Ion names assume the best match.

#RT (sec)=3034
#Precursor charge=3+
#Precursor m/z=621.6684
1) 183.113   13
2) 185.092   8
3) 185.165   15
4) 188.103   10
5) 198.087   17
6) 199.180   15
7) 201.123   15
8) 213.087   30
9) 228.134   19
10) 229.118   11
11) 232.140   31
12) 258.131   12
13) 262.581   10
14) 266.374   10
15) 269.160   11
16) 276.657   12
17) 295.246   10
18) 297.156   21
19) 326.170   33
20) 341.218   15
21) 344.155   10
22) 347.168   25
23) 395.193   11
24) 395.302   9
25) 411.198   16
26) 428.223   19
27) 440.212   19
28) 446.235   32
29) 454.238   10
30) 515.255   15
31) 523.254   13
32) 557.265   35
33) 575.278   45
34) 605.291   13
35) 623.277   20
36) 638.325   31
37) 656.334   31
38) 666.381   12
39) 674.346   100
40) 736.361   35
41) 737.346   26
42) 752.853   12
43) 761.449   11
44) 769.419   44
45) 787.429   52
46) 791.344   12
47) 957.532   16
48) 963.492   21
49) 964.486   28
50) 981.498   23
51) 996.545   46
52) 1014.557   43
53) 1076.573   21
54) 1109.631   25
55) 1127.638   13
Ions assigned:
- 183.113: int. T[Dehydrated]V
- 185.092: int. PD-CO
- 198.087: b2
- 201.123: int. DI-CO
- 213.087: int. PD
- 228.134: int. IGG
- 229.118: int. DI
- 269.160: a3
- 297.156: b3
- 326.170: int. PDI
- 341.218: int. IIGG
- 347.168: y3
- 411.198: b4
- 428.223: y4-H2O
- 440.212: int. NPDI
- 446.235: y4
- 557.265: y5-H2O
- 575.278: y5
- 623.277: b6
- 656.334: y6-H2O
- 674.346: y6
- 736.361: b7
- 769.419: y7-H2O
- 787.429: y7
- 957.532: y9
- 963.492: b10
- 996.545: y10-H2O
- 1014.557: y10
- 1076.573: b11
- 1109.631: y11-H2O
- 1127.638: y11
Peptide: NT[Dehydrated]VNPDIIGGLIVEVGDR (prob. 0.80); or NTVNPD[Dehydrated]IIGGLIVEVGDR (prob. 0.05)
Positional isomers that this scan does not fully resolve.
Species: Chaetomium thermophilum
Observed mass: 1861.983 Da

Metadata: The sample comes from Thermochaetoides thermophila. Conditions of this sample: material: purified mitochondrial complex I. The proteins had been digested by trypsin. The fragmentation method was HCD, and the measurements were made on Orbitrap Fusion Lumos.